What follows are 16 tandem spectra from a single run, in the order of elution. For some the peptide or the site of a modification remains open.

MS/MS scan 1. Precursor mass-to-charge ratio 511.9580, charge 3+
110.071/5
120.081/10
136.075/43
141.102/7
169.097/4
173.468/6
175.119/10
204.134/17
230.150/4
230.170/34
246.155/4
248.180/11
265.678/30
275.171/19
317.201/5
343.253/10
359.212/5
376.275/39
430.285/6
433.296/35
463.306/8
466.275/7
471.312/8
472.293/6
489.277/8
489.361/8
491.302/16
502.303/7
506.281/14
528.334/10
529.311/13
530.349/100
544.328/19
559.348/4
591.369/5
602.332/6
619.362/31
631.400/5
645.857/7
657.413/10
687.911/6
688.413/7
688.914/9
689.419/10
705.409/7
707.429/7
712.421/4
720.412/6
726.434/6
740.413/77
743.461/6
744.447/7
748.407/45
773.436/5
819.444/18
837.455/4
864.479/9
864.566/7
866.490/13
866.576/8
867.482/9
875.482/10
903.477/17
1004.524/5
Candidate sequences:
  [+229.1629]-IQGPN[+0.9840]YTPGK[+229.1629]	85%
  [+229.1629]-IQ[+0.9840]GPNYTPGK[+229.1629]	15%
The doubt is over which residue is modified.
Bond coverage: 8 of 9
Neutral mass: 1532.852 Da
Fragment assignments, assuming the first: 136.075 immonium Y, 230.170 tag ion, 265.678 y_3^2+, 343.253 b_1, 376.275 y_1, 433.296 y_2, 471.312 b_2, 506.281 precursor-NH3^3+, 528.334 b_3, 530.349 y_3, 631.400 y_4, 712.421 a_5, 740.413 b_5, 875.482 a_6, 903.477 b_6, 1004.524 b_7

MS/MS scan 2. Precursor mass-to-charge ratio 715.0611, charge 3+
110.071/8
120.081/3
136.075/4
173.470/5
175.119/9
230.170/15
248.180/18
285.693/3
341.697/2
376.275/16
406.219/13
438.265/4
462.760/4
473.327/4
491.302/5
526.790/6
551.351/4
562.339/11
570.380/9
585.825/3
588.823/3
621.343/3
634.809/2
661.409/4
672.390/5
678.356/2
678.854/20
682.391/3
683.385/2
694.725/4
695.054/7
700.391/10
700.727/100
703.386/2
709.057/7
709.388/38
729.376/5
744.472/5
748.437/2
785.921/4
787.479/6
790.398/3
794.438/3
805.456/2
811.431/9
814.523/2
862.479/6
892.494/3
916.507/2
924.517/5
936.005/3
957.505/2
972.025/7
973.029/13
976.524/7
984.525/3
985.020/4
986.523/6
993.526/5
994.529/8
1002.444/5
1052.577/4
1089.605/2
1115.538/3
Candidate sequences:
  [+229.1629]-AHLMEIQINGGSVADK[+229.1629] with an M+2 precursor	95%
Bond coverage: 14 of 15
Neutral mass: 2142.161 Da (M+2 peak)
Fragment assignments: 110.071 immonium H, 230.170 tag ion, 341.697 b_4^2+, 376.275 y_1, 406.219 b_5^2+, 438.265 b_2, 462.760 b_6^2+, 491.302 y_2, 526.790 b_7^2+, 551.351 b_3, 562.339 y_3, 661.409 y_4, 682.391 b_4, 748.437 y_5, 805.456 y_6, 811.431 b_5, 862.479 y_7, 924.517 b_6, 976.524 y_8, 1052.577 b_7, 1089.605 y_9

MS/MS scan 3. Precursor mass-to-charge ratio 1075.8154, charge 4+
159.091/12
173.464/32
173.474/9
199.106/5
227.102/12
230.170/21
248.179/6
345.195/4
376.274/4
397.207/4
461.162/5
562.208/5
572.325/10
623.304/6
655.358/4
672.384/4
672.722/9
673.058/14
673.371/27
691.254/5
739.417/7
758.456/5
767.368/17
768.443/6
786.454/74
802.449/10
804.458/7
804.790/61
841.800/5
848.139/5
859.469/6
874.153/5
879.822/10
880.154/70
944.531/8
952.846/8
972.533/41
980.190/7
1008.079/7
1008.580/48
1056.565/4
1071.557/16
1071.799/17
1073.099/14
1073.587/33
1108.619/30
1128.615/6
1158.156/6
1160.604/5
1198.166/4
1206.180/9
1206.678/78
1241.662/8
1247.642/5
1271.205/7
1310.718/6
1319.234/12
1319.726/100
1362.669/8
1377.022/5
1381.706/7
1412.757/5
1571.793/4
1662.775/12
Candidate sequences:
  [+229.1629]-DNLTLWTSSDNGEPEPVAEPSK[+229.1629]E[+57.0215]EK[+229.1629]PAEEK[+229.1629]	20%
  [+229.1629]-DNLTLWTSSDNGEPEPVAEPSK[+229.1629]EE[+57.0215]K[+229.1629]PAEEK[+229.1629]	20%
  [+229.1629]-DNLTLWTSSDNGEPEPVAEPSK[+229.1629]EEK[+229.1629]PAE[+57.0215]EK[+229.1629]	20%
  [+229.1629]-DNLTLWTSSDNGEPEPVAEPSK[+229.1629]EEK[+229.1629]PAEE[+57.0215]K[+229.1629]	20%
The doubt is over which residue is modified.
Neutral mass: 4299.232 Da
Fragment assignments, assuming the first: 159.091 immonium W, 199.106 int. EP-CO, 227.102 int. EP, 230.170 tag ion, 345.195 b_1, 376.274 y_1, 397.207 int. EPVA, 572.325 b_3, 623.304 int. PEPVAE, 655.358 b_4-H2O, 672.722 y_11^3+, 673.058 y_11^3+ iso1, 673.371 b_4, 739.417 y_13^3+, 758.456 a_5, 768.443 b_5-H2O, 786.454 b_5, 802.449 y_5, 804.790 y_15^3+, 880.154 y_17^3+, 944.531 a_6, 972.533 b_6, 980.190 y_20^3+, 1008.580 y_11^2+, 1071.557 precursor-NH3^4+, 1071.799 precursor-NH3^4+ iso1, 1073.099 y_12^2+, 1073.587 b_7, 1108.619 y_13^2+, 1158.156 y_14^2+, 1160.604 b_8, 1198.166 y_15-NH3^2+, 1206.678 y_15^2+, 1247.642 b_9, 1271.205 y_16^2+, 1310.718 y_17-H2O^2+, 1319.726 y_17^2+, 1362.669 b_10, 1412.757 y_19^2+, 1662.775 b_13

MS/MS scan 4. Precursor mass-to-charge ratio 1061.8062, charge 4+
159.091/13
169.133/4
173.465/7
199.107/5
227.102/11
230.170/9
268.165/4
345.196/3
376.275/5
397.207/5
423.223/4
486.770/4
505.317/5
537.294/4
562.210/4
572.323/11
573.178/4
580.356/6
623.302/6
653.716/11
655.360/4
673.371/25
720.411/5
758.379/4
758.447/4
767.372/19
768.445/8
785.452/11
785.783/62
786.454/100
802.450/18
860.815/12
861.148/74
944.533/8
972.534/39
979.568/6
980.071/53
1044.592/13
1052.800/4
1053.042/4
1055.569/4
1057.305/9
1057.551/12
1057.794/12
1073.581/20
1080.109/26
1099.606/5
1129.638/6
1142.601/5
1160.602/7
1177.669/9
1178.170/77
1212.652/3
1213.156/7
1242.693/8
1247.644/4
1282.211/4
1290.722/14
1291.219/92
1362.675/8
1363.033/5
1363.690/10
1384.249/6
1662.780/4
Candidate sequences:
  [+229.1629]-DNLTLWTSSDNGEPEPVAEPSK[+229.1629]EEK[+229.1629]PAEEK[+229.1629] with an M+1 precursor	99%
Bond coverage: 20 of 29
Neutral mass: 4243.196 Da (M+1 peak)
Fragment assignments: 159.091 immonium W, 199.107 int. EP-CO, 227.102 int. EP, 230.170 tag ion, 268.165 int. PVA, 345.196 b_1, 376.275 y_1, 397.207 int. EPVA, 423.223 int. PEPV, 505.317 y_2, 572.323 b_3, 580.356 y_6^2+, 623.302 int. PEPVAE, 653.716 y_11^3+, 655.360 b_4-H2O, 673.371 b_4, 720.411 y_13^3+, 768.445 b_5-H2O, 785.783 y_15^3+, 786.454 b_5, 802.450 y_5, 861.148 y_17^3+, 944.533 a_6, 972.534 b_6, 980.071 y_11^2+, 1044.592 y_12^2+, 1055.569 b_7-H2O, 1057.305 precursor-NH3^4+, 1057.551 y_23^3+, 1073.581 b_7, 1080.109 y_13^2+, 1129.638 y_14^2+, 1142.601 b_8-H2O, 1178.170 y_15^2+, 1242.693 y_16^2+, 1247.644 b_9, 1282.211 y_17-H2O^2+, 1291.219 y_17^2+, 1362.675 b_10, 1363.690 b_10 iso1, 1384.249 y_19^2+, 1662.780 b_13

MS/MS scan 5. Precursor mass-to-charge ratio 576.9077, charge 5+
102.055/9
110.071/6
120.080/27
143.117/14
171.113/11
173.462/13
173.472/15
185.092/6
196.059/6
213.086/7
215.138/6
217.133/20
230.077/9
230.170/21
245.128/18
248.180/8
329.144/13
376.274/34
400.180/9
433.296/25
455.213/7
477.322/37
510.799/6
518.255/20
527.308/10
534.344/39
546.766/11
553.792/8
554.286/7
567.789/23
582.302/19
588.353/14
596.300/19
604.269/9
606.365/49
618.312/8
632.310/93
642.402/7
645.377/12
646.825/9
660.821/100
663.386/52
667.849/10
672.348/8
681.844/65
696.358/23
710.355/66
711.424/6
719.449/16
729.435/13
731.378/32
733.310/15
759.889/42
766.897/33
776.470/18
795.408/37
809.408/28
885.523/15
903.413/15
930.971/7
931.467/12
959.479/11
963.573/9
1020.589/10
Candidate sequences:
  [+229.1629]-NAQEHPEVEVVAVNDPFIE[+57.0215]TK[+229.1629]	40%
  [+229.1629]-NAQEHPEVE[+57.0215]VVAVNDPFIETK[+229.1629]	10%
  [+229.1629]-NAQEHPE[+57.0215]VEVVAVNDPFIETK[+229.1629]	10%
  [+229.1629]-NAQEHPEVEVVAVND[+57.0215]PFIETK[+229.1629]	5%
The doubt is over which residue is modified.
Neutral mass: 2879.502 Da
Fragment assignments, assuming the first: 102.055 immonium E, 110.071 immonium H, 120.080 immonium F, 230.170 tag ion, 329.144 int. AQE, 376.274 y_1, 400.180 int. AVND, 455.213 int. PEVE, 477.322 y_2, 510.799 y_6^2+, 518.255 b_7^2+, 567.789 b_8^2+, 632.310 b_9^2+, 645.377 y_3-H2O, 663.386 y_3, 672.348 b_4, 681.844 b_10^2+, 731.378 b_11^2+, 766.897 b_12^2+, 776.470 y_4, 809.408 b_5, 930.971 b_15^2+, 931.467 b_15^2+ iso1, 1020.589 y_6

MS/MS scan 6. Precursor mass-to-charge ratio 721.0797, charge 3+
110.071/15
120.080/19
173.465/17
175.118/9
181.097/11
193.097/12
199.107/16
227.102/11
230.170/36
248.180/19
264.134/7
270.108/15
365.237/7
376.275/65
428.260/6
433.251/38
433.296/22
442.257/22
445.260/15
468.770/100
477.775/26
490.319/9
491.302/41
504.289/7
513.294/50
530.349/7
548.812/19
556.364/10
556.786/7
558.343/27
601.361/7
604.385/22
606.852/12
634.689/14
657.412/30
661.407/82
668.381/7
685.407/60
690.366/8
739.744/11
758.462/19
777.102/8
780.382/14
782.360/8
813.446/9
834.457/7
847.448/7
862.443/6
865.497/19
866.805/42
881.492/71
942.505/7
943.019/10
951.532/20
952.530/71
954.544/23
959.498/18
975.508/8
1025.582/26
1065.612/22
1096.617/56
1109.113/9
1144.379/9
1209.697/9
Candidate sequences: unidentified
Neutral mass: 2160.217 Da

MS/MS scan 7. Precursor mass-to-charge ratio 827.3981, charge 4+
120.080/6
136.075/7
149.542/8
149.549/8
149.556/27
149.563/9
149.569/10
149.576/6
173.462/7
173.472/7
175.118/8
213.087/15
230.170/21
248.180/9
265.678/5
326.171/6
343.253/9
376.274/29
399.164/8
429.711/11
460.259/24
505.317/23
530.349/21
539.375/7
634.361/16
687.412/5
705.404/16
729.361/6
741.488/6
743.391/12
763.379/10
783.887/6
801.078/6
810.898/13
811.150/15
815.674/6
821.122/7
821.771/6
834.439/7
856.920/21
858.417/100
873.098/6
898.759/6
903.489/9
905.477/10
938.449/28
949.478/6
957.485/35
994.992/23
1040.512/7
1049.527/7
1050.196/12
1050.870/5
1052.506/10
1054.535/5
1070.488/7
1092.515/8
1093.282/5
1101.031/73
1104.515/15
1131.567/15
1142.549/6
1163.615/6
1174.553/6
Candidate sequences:
  [+229.1629]-ETPWDVM[+15.9949]PDLYFYRDPEAEAEEK[+229.1629] with an M+2 precursor	99%
Bond coverage: 15 of 22
Neutral mass: 3305.563 Da (M+2 peak)
Fragment assignments: 120.080 immonium F, 136.075 immonium Y, 213.087 int. PD, 230.170 tag ion, 326.171 int. PDL, 376.274 y_1, 399.164 int. PWD, 460.259 b_2, 505.317 y_2, 634.361 y_3, 743.391 b_4, 810.898 precursor-CH4SO^4+, 811.150 precursor-CH4SO^4+ iso1, 834.439 y_5, 856.920 y_12^2+, 858.417 b_5, 905.477 y_6, 938.449 y_13^2+, 957.485 b_6, 994.992 y_14^2+, 1052.506 y_15^2+, 1092.515 y_16-NH3^2+, 1101.031 y_16^2+, 1104.515 b_7, 1131.567 y_8, 1142.549 y_17-CH4SO^2+, 1174.553 y_17^2+

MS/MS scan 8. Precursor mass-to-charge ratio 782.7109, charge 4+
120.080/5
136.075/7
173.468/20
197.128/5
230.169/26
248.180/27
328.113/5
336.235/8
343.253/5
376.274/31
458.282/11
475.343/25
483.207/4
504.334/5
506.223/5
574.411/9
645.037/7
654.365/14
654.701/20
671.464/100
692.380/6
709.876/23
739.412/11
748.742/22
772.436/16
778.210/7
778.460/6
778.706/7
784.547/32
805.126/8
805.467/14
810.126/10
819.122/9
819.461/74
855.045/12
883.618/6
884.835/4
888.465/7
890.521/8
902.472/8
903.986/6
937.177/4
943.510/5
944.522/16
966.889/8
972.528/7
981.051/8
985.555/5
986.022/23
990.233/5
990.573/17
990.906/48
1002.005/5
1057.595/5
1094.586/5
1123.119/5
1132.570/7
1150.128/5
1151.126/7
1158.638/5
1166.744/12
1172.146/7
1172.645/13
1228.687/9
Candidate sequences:
  [+229.1629]-IDLGIGAYRDDNAK[+229.1629]PWVLPVVK[+229.1629] with an M+1 precursor	90%
Bond coverage: 10 of 21
Neutral mass: 3126.814 Da (M+1 peak)
Fragment assignments: 136.075 immonium Y, 197.128 int. PV, 230.169 tag ion, 336.235 y_4^2+, 343.253 b_1, 376.274 y_1, 458.282 b_2, 475.343 y_2, 574.411 y_3, 654.365 b_14^3+, 654.701 b_14^3+ iso1, 671.464 y_4, 709.876 b_11^2+, 748.742 b_16^3+, 778.210 precursor-NH3^4+, 778.460 precursor-NH3^4+ iso1, 778.706 precursor-NH3^4+ iso2, 784.547 y_5, 819.461 b_18^3+, 855.045 y_11^2+, 883.618 y_6, 884.835 b_20^3+, 890.521 y_20^3+, 972.528 b_14-NH3^2+, 981.051 b_14^2+, 1166.744 y_8, 1172.146 b_17^2+, 1172.645 b_17^2+ iso1, 1228.687 b_18^2+

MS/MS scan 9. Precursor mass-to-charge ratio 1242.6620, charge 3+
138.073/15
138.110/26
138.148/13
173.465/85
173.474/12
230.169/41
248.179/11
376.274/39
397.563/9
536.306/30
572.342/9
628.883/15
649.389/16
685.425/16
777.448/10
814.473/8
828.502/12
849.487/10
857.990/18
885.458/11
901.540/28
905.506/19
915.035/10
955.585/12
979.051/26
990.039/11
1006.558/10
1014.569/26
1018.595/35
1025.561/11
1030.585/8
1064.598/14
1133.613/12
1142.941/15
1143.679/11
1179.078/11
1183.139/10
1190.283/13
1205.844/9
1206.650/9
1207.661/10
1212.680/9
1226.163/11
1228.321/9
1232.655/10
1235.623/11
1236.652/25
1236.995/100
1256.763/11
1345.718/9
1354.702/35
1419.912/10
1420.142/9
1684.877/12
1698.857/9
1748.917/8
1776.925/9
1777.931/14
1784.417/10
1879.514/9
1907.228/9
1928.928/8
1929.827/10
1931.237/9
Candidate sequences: not identified
Neutral mass: 3724.964 Da

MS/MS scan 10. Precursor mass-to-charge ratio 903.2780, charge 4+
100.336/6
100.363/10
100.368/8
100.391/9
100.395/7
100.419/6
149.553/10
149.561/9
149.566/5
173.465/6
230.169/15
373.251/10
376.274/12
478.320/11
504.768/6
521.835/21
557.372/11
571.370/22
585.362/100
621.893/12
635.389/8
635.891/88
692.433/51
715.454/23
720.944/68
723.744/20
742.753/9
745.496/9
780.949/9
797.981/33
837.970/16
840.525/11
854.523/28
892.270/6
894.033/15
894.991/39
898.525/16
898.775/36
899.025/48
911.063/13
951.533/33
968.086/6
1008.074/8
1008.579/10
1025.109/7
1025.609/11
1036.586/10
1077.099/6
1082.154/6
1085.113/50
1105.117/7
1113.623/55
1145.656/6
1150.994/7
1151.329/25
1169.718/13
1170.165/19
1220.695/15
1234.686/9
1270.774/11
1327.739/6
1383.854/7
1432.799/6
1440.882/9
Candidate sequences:
  [+229.1629]-TGK[+229.1629]PLSVELGPGLLNNIYDGIQRPLEK[+229.1629] with an M+1 precursor	99%
Bond coverage: 16 of 26
Neutral mass: 3609.083 Da (M+1 peak)
Fragment assignments: 230.169 tag ion, 373.251 b_3^2+, 376.274 y_1, 478.320 b_5^2+, 521.835 b_6^2+, 571.370 b_7^2+, 585.362 y_8^2+, 635.891 b_8^2+, 692.433 b_9^2+, 715.454 y_4, 720.944 b_10^2+, 723.744 y_17^3+, 742.753 y_18^3+, 745.496 b_3, 780.949 y_11^2+, 797.981 b_12^2+, 837.970 y_12^2+, 854.523 b_13^2+, 894.991 y_13^2+, 898.525 precursor-H2O^4+, 898.775 precursor-NH3^4+, 899.025 precursor-NH3^4+ iso1, 911.063 b_14^2+, 951.533 y_14^2+, 968.086 b_15^2+, 1008.074 y_15^2+, 1008.579 y_15^2+ iso1, 1025.109 b_16^2+, 1025.609 b_16^2+ iso1, 1036.586 y_16^2+, 1085.113 y_17^2+, 1105.117 y_18-NH3^2+, 1113.623 y_18^2+, 1169.718 y_8, 1170.165 y_19^2+, 1220.695 b_19^2+, 1234.686 y_20^2+, 1270.774 b_8, 1327.739 y_22^2+, 1383.854 b_9, 1432.799 y_24^2+, 1440.882 b_10

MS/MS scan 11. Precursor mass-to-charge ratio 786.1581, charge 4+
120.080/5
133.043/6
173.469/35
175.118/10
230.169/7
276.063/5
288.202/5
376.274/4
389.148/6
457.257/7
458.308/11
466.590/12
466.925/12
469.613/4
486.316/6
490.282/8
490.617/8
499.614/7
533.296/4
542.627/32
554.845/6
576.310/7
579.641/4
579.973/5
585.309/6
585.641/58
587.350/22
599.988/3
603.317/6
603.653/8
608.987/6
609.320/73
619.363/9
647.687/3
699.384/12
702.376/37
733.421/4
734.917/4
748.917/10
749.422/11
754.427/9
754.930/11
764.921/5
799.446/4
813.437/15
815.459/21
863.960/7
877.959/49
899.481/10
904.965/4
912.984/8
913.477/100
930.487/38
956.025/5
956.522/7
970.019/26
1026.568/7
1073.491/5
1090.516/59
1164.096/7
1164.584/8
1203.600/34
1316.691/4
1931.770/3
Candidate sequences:
  [+229.1629]-E[+57.0215]VVK[+229.1629]HEC[+57.0215]VEEAILC[+57.0215]DIDEAVIR	50%
  [+229.1629]-EVVK[+229.1629]H[+57.0215]EC[+57.0215]VEEAILC[+57.0215]DIDEAVIR	20%
The doubt is over which residue is modified.
Neutral mass: 3140.603 Da
Fragment assignments, assuming the first: 133.043 immonium C(cam), 175.118 y_1, 230.169 tag ion, 276.063 int. C[+57.0215]D, 288.202 y_2, 389.148 int. EC[+57.0215]V, 458.308 y_4, 466.590 b_7^3+, 466.925 b_7^3+ iso1, 486.316 b_4^2+, 499.614 b_8^3+, 542.627 b_9^3+, 554.845 b_5^2+, 585.641 b_10^3+, 587.350 y_5, 609.320 b_11^3+, 619.363 b_6^2+, 699.384 b_7^2+, 702.376 y_6, 748.917 b_8^2+, 749.422 b_8^2+ iso1, 813.437 b_9^2+, 815.459 y_7, 877.959 b_10^2+, 904.965 b_11-NH3^2+, 913.477 b_11^2+, 930.487 y_8, 970.019 b_12^2+, 1026.568 b_13^2+, 1073.491 y_9-NH3, 1090.516 y_9, 1164.096 b_15^2+, 1203.600 y_10, 1316.691 y_11

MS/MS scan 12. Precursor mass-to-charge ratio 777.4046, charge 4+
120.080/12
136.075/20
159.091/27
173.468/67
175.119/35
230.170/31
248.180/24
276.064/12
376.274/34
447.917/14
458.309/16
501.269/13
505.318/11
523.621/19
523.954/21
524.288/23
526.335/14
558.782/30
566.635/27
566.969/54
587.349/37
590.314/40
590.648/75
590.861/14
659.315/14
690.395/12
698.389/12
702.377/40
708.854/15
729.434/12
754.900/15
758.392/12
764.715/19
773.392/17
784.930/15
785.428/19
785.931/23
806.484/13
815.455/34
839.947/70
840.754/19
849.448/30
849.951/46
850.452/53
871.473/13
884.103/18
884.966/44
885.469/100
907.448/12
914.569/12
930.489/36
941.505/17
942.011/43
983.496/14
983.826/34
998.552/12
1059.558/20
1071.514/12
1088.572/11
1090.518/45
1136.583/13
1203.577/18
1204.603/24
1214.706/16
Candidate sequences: unidentified
Neutral mass: 3105.589 Da

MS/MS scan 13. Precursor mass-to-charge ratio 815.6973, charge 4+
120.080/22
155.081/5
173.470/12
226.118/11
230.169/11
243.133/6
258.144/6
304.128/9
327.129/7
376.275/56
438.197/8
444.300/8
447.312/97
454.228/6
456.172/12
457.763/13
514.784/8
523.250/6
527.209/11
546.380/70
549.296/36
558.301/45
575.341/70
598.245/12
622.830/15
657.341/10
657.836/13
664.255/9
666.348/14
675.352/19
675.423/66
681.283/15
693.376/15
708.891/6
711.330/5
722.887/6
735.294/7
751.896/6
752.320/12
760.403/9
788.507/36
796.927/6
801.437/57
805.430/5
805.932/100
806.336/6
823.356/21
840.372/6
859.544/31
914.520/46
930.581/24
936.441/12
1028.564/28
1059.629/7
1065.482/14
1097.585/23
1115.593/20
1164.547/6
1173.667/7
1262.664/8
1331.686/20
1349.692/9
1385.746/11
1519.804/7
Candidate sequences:
  [+229.1629]-TLMPELNSFSIGLP[+15.9949]GAPDNEAALEVAK[+229.1629] with an M+1 precursor	90%
Bond coverage: 19 of 26
Neutral mass: 3258.760 Da (M+1 peak)
Fragment assignments: 120.080 immonium F, 226.118 int. GAP, 230.169 tag ion, 243.133 int. EL, 258.144 int. SIG, 327.129 int. PDN, 376.275 y_1, 444.300 b_2, 447.312 y_2, 454.228 int. PELN, 456.172 int. PDNE, 527.209 int. PDNEA, 546.380 y_3, 575.341 b_3, 598.245 int. PDNEAA, 675.423 y_4, 693.376 y_11^2+, 788.507 y_5, 801.437 b_5, 859.544 y_6, 914.520 b_6, 930.581 y_7, 1028.564 b_7, 1059.629 y_8, 1097.585 b_8-H2O, 1115.593 b_8, 1173.667 y_9, 1262.664 b_9, 1331.686 b_10-H2O, 1349.692 b_10, 1385.746 y_11, 1519.804 b_12

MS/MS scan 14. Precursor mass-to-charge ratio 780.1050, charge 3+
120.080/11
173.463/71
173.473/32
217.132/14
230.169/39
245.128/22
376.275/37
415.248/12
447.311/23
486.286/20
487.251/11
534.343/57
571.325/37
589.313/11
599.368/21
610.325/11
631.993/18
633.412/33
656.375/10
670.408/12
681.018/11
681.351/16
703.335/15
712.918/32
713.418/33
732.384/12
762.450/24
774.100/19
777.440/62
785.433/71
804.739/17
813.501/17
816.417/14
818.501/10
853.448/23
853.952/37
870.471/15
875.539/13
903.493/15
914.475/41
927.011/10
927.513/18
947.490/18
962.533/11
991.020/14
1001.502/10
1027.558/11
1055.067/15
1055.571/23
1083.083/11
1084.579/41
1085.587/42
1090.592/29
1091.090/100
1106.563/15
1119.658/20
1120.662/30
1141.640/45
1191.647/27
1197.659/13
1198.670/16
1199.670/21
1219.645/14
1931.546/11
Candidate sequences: no reliable match
Neutral mass: 2337.293 Da

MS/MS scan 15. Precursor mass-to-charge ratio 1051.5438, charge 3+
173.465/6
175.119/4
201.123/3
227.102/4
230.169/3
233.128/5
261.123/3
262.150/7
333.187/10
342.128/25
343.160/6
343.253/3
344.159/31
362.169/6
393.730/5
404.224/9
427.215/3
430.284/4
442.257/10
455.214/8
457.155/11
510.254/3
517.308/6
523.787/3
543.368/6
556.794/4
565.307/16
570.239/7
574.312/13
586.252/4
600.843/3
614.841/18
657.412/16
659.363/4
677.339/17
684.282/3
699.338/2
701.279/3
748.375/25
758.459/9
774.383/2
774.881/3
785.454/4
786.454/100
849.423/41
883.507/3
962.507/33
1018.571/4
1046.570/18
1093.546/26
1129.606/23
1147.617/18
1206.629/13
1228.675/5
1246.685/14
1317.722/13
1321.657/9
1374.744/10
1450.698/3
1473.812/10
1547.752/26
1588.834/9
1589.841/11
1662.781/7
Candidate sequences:
  [+229.1629]-LSLNEPYTVAGVDP[+15.9949]EDLMLTAC[+57.0215]LAASR with an M+1 precursor	90%
Bond coverage: 26 of 26
Neutral mass: 3151.610 Da (M+1 peak)
Fragment assignments: 175.119 y_1, 201.123 int. SL, 227.102 int. EP, 230.169 tag ion, 233.128 int. PY-CO, 261.123 int. PY, 262.150 y_2, 333.187 y_3, 343.160 int. AGVD, 343.253 b_1, 344.159 int. PYT-H2O, 362.169 int. PYT, 404.224 y_4, 430.284 b_2, 517.308 y_5, 543.368 b_3, 657.412 b_4, 677.339 y_6, 748.375 y_7, 758.459 a_5, 786.454 b_5, 849.423 y_8, 883.507 b_6, 962.507 y_9, 1018.571 a_7, 1046.570 b_7, 1093.546 y_10, 1129.606 b_8-H2O, 1147.617 b_8, 1206.629 y_11, 1228.675 b_9-H2O, 1246.685 b_9, 1317.722 b_10, 1321.657 y_12, 1374.744 b_11, 1450.698 y_13, 1473.812 b_12, 1588.834 b_13, 1589.841 b_13 iso1

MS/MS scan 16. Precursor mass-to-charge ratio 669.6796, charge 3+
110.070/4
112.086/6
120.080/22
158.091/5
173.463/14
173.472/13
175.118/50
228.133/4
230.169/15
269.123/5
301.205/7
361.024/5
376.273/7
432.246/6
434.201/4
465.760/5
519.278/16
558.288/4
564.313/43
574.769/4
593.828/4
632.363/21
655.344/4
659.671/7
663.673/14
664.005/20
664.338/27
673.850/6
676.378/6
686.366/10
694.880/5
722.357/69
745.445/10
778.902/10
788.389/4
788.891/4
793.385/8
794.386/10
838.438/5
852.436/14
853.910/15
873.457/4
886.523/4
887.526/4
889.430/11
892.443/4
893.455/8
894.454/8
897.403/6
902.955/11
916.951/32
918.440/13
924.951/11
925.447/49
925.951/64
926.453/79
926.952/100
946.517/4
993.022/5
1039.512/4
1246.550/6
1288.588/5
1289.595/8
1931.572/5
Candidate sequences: no peptide assigned
Neutral mass: 2006.017 Da

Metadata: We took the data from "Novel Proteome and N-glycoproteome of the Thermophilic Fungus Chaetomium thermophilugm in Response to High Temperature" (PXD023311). Species sampled: Thermochaetoides thermophila. Conditions of this sample: strain: CGMCC 3.17990; material: mycelium; medium: CCM medium; time: 3 days growth; temperature: 30, 50 and 55 °C mixed in one TMT set; fraction: 5. Peptides were generated by digestion with trypsin. MS/MS on Q Exactive Plus, fragmentation by HCD.